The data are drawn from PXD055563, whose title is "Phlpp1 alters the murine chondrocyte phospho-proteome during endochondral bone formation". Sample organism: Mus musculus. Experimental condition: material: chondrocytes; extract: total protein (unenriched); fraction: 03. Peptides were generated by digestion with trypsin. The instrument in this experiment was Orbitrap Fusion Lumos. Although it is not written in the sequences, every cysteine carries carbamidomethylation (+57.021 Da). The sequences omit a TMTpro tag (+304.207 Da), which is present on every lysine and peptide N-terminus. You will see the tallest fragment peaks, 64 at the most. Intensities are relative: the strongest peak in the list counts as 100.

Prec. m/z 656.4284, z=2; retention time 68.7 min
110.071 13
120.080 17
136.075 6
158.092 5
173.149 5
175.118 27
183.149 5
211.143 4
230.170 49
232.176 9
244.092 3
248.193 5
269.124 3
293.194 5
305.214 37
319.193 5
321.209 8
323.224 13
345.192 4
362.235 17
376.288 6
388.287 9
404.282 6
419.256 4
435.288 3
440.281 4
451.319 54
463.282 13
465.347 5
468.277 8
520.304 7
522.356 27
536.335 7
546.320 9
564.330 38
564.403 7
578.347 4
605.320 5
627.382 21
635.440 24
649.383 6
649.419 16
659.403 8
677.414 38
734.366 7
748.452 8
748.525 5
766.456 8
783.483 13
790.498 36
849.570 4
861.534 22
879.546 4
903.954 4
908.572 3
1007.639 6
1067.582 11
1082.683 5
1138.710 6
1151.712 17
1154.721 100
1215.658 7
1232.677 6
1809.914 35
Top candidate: GTTILAK (confidence 99%)
PTMs: only the fixed ones
Calculated monoisotopic mass: 1310.8419 Da
Precursor mass error: +0.3 ppm
Explained intensity: 41%
Bonds covered: 6 of 6
Protein match: Vesicle-associated membrane protein 7 (Vamp7, P70280)
Precursor neutral mass: 1310.842 Da
Peaks accounted for: 305.214 [tag ion]; 362.235 [b1]; 435.288 [a2]; 451.319 [y1]; 463.282 [b2]; 522.356 [y2]; 536.335 [a3]; 546.320 [b3-H2O]; 564.330 [b3]; 635.440 [y3]; 649.419 [a4]; 659.403 [b4-H2O]; 677.414 [b4]; 748.525 [y4]; 790.498 [b5]; 849.570 [y5]; 861.534 [b6]